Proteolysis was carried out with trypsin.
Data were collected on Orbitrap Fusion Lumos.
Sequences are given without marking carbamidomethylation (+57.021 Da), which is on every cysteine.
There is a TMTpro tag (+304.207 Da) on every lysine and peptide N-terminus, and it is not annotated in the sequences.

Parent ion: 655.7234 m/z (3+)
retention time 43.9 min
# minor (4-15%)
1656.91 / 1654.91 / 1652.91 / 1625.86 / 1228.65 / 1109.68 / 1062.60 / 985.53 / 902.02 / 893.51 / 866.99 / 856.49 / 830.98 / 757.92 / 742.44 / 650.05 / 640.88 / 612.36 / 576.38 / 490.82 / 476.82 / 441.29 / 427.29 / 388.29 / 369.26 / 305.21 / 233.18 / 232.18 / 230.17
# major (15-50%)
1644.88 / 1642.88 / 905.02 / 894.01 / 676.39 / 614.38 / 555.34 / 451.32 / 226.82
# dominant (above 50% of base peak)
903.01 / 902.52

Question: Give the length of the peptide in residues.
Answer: 10 residues in total.

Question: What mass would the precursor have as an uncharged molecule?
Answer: 1964.148 Da, obtained as 3 × (m/z − 1.00728).

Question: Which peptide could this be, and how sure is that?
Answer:
1) KGSVENGAYK: 99%

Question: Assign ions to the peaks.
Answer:
614.38 y2
451.32 y1
555.34 b5++
676.39 b8++
640.88 b7++
305.21 cleaved tag
650.05 parent-NH3+++
856.49 y5
742.44 y4
612.36 b6++
441.29 b3++
1228.65 y9
985.53 y6
757.92 b9++
490.82 b4++
369.26 b1++
1109.68 b5

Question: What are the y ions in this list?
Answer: y1, y2, y4, y5, y6 and y9.

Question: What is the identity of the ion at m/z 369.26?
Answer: m/z: 369.26 | Ion: b1++ | Description: the first residue (K), charge 2+